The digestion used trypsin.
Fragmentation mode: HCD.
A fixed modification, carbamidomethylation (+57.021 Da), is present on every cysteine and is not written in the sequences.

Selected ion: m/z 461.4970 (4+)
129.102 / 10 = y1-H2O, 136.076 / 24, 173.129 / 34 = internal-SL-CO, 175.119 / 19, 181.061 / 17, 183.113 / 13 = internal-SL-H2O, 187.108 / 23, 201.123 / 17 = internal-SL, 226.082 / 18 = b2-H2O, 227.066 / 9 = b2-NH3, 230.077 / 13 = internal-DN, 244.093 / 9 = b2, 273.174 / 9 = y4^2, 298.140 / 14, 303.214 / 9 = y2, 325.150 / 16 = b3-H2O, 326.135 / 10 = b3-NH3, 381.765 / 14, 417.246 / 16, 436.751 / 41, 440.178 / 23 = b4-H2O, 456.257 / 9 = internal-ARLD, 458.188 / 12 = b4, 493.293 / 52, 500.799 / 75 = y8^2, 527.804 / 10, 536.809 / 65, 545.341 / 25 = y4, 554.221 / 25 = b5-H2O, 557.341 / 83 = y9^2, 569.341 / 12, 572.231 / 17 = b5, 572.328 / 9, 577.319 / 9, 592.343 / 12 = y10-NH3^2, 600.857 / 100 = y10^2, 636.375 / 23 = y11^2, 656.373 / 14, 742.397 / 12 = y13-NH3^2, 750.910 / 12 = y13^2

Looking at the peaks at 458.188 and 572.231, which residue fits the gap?
A gap of 114.043 fits asparagine (N), residue mass 114.043.

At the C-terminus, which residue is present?
Lysine, written K.

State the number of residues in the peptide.
A total of 16 residues.

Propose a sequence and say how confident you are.
1. QDVDNASLARLDLERK (very strong)